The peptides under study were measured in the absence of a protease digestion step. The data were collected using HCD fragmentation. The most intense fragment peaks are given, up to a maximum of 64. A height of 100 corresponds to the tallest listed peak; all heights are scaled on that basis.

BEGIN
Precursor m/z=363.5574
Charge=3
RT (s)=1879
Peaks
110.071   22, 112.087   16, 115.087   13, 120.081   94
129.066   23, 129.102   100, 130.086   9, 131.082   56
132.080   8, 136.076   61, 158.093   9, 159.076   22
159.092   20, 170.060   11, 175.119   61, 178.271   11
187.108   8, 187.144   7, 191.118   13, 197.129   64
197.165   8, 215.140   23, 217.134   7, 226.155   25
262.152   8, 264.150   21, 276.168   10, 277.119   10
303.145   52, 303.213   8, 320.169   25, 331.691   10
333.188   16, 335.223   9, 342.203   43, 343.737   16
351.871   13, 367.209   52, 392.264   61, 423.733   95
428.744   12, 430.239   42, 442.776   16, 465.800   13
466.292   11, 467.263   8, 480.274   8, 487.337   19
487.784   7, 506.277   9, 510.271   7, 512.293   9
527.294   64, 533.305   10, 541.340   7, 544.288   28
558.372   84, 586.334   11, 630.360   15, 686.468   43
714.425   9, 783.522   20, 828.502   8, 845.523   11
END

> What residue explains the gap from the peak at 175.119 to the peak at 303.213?
gap=128.094; residue=lysine (K); residue mass=128.095

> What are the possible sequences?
{"SAFPKAAIKR": "near certain"}

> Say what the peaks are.
112.087: imm(R-NH3), 120.081: imm(F), 131.082: a2, 158.093: y1-NH3, 159.076: b2, 175.119: y1, 303.213: y2, 335.223: y6-NH3(2+), 343.737: y6(2+), 392.264: y7(2+), 465.800: y8(2+), 487.337: y4, 541.340: y5-NH3, 558.372: y5, 686.468: y6, 783.522: y7

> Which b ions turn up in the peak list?
b2.

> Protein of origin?
Transcription initiation factor TFIID subunit 11 (TAF11, Q15544), residues 127 to 136.

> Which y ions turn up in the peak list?
y1, y2, y4, y5, y6, y7 and y8.

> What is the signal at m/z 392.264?
The ion y7(2+) accounts for m/z 392.264: the last 7 residues (PKAAIKR), charge 2+.